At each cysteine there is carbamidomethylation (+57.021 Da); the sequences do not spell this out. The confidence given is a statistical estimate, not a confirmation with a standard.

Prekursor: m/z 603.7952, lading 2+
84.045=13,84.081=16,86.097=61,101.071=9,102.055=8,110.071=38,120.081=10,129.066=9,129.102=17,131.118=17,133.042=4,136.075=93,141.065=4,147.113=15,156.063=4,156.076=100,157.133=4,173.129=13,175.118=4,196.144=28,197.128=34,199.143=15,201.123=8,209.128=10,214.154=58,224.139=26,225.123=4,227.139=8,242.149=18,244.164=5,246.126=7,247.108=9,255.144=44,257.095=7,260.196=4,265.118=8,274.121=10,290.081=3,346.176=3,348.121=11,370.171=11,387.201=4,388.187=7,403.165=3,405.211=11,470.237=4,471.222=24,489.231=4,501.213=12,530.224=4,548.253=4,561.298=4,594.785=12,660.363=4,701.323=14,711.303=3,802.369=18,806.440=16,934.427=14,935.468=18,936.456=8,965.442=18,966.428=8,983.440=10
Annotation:
156.076: y1
255.144: y2
370.171: y3
501.213: y4
701.323: y6
802.369: y7
965.442: y8
242.149: b2
405.211: b3
224.139: b2-H2O
225.123: b2-NH3
387.201: b3-H2O
388.187: b3-NH3
489.231: b4-NH3
934.427: b8-H2O
101.071: a1
214.154: a2
594.785: precursor-H2O++
173.129: int. TV-CO
201.123: int. TV
247.108: int. YT-H2O
265.118: int. YT
348.121: int. TMD
84.045: imm Q-NH3
86.097: imm L/I
110.071: imm H
136.075: imm Y
Peptide call: QLYTVTMDVH [confident]
Molecular formula: C53H83N13O17S
Calculated monoisotopic mass: 1205.5751 Da
Bonds covered: 7 of 9
Protein match: RNA cytidine acetyltransferase (NAT10, Q9H0A0)
Precursor neutral mass: 1205.576 Da
Residues the ladder does not order: Q1-L2, V5-T6

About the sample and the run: The origin of the sample is Homo sapiens. Sample details: strain: K562; treatment: none (nuclear proteome); extract: nuclear extract, FASP digest; method: label-free, SAX fractionation; fraction: SAX pH 6. Fragmentation = HCD.